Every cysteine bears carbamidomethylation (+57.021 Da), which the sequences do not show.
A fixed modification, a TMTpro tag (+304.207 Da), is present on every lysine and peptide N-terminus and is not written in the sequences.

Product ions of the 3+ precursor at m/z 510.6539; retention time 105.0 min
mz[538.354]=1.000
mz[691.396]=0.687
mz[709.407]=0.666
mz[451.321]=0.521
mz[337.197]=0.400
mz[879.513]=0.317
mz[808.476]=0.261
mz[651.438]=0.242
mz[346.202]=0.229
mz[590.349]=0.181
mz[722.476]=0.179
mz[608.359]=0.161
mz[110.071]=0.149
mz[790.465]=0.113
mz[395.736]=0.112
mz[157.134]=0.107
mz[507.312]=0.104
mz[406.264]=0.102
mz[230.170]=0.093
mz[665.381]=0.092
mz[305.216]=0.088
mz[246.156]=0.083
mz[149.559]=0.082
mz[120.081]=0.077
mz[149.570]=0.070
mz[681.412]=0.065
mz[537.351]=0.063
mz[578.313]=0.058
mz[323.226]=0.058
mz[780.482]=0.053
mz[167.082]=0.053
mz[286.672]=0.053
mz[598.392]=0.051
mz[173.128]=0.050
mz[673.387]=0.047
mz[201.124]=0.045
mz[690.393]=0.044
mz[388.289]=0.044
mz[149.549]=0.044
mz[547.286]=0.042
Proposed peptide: TTTTVAISK
Confidence in the match: 0.99
Modifications: only the fixed ones; Calculated monoisotopic mass: 1528.9322 Da; Share of listed intensity explained: 70%; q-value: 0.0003; Precursor neutral mass: 1528.940 Da; Residues whose order the peaks leave open: none
Fragment matches: 451.321 -> y1, 538.354 -> y2, 651.438 -> y3, 722.476 -> y4, 406.264 -> b1, 507.312 -> b2, 608.359 -> b3, 709.407 -> b4, 808.476 -> b5, 879.513 -> b6, 590.349 -> b3-H2O, 691.396 -> b4-H2O, 790.465 -> b5-H2O, 681.412 -> a4, 780.482 -> a5, 173.128 -> internal-TV-CO, 201.124 -> internal-TV, 305.216 -> intact tag

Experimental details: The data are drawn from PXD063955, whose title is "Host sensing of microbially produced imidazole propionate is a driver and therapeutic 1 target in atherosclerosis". Sample source (organism): Mus musculus. Enzyme used for proteolysis: trypsin. Mass spectrometer Orbitrap Fusion, fragmentation HCD.